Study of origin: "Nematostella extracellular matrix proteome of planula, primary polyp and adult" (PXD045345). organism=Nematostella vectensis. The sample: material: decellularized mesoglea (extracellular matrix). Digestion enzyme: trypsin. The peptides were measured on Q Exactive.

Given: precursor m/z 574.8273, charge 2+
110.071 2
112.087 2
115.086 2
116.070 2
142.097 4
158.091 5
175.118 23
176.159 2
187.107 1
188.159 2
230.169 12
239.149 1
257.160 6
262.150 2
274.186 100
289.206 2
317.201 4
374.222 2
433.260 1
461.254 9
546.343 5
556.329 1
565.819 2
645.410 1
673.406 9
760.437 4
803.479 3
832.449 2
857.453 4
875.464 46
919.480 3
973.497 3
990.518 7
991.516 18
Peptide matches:
1. (+229.16)-SGSIVSDVR	secure
PTMs: a TMT 6/10/11-plex tag on the N-terminus; Chemical formula: C45[13C]4H86N13[15N]O17; Calculated monoisotopic mass: 1147.6400 Da; Matched intensity: 81%; Backbone bonds with an ion: 7 of 8; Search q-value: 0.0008; Protein's organism: Nematostella vectensis; Measured neutral mass: 1147.640 Da
Fragment assignments: 112.087 [imm(R-NH3)]; 158.091 [y1-NH3+]; 175.118 [y1+]; 187.107 [int. VS]; 230.169 [whole tag]; 257.160 [y2-NH3+]; 274.186 [y2+]; 289.206 [a1+]; 317.201 [b1+]; 374.222 [b2+]; 433.260 [a3+]; 461.254 [b3+]; 556.329 [b4-H2O+]; 565.819 [prec-H2O++]; 645.410 [a5+]; 673.406 [b5+]; 760.437 [b6+]; 832.449 [y8+]; 857.453 [b7-H2O+]; 875.464 [b7+]